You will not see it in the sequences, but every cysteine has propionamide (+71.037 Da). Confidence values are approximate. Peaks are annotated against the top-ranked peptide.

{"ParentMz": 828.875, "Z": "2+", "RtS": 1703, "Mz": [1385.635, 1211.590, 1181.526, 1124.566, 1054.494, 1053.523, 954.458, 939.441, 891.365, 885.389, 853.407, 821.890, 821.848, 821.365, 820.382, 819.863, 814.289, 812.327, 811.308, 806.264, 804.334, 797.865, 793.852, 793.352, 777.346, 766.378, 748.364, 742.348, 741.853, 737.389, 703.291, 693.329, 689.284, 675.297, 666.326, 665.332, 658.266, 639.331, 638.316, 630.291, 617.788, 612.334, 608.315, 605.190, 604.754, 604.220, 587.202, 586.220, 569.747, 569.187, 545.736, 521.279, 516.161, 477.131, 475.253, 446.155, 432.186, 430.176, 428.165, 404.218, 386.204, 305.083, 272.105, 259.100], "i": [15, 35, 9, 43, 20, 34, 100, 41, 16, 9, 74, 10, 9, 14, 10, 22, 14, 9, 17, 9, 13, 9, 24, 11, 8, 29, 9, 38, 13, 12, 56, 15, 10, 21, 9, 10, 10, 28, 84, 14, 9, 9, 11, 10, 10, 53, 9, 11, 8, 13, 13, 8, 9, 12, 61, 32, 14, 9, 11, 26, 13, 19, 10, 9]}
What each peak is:
- y4, 521.28
- y5, 608.32
- y6, 665.33
- y7, 766.38
- y8, 853.41
- y9, 954.46
- y10, 1053.52
- y11, 1124.57
- y12, 1211.59
- y13, 1385.64
- y13(2+), 693.33
- y14(2+), 741.85
- b2, 272.11
- b3, 446.16
- b5, 604.22
- b6, 703.29
- b7, 804.33
- b8, 891.37
- y7-H2O, 748.36
- b5-H2O, 586.22
- a6, 675.30
- parent-H2O(2+), 819.86
- internal PCSA, 430.18
- internal PCSAVT, 630.29
Rank 1: CPCSAVTSTGSCSIK
Match confidence: 99%
Modifications: only the fixed ones
Molecular formula: C65H113N19O25S3
Explained intensity: 49%
Source protein: Multiple epidermal growth factor-like domains protein 9 (MEGF9, Q9H1U4)
Location: 349-363
Species: Homo sapiens
Precursor neutral mass: 1655.735 Da

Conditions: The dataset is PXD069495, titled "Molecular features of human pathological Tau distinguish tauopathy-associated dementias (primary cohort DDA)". This one is from Homo sapiens. Sample details: material: cerebral cortex; clinical group: Alzheimer disease; extract: sarkosyl-insoluble fraction. Digest: trypsin. MS used: timsTOF Pro.